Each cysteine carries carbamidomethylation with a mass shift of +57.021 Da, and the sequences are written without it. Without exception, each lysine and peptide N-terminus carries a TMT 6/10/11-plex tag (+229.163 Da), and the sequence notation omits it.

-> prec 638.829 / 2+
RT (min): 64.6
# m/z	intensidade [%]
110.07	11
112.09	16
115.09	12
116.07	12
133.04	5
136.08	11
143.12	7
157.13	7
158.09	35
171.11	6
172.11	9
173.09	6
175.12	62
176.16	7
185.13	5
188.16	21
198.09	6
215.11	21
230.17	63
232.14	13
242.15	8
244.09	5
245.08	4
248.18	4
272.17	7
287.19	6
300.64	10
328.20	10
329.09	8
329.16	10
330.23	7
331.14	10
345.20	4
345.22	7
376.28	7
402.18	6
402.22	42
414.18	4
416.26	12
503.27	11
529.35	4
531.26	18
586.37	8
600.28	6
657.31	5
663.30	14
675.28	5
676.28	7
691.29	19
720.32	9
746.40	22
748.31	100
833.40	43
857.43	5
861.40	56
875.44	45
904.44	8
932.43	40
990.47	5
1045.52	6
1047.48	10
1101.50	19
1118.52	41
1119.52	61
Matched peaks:
imm(R-NH3): 112.09
imm(C(cam)): 133.04
internal GL-CO: 143.12
internal LA-CO: 157.13
y1-NH3: 158.09
internal GL: 171.11
y1: 175.12
internal LA: 185.13
y2-NH3: 215.11
cleaved tag: 230.17
y2: 232.14
internal GLA: 242.15
internal DE: 245.08
b1: 287.19
y3-NH3: 328.20
internal CGL: 331.14
y3: 345.22
internal CGLA: 402.18
b2: 402.22
y4: 416.26
a3: 503.27
y5: 529.35
b3: 531.26
y6: 586.37
a4: 663.30
b4: 691.29
a5: 720.32
y7: 746.40
b5: 748.31
a6: 833.40
y8-H2O: 857.43
b6: 861.40
y8: 875.44
a7: 904.44
b7: 932.43
y9: 990.47
b8: 1045.52
Putative IDs:
  GDECGLALGR (confidence 99%)
Mods: only the fixed ones
Chemical formula: C49[13C]4H90N15[15N]O18S
Explained intensity: 71%
Cleavages seen: 9 of 9
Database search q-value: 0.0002
Protein match: Delta-1-pyrroline-5-carboxylate synthase (ALDH18A1, P54886)
Organism: Homo sapiens
Measured neutral mass: 1275.643 Da
Stretches of unproven order: none

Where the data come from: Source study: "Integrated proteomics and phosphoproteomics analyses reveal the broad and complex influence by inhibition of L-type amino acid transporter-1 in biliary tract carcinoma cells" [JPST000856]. Taxonomy: Homo sapiens. Sample conditions: strain: KKU-100; material: biliary tract cancer cells; extract: whole proteome. Proteins were proteolysed with trypsin. Source instrument: Q Exactive.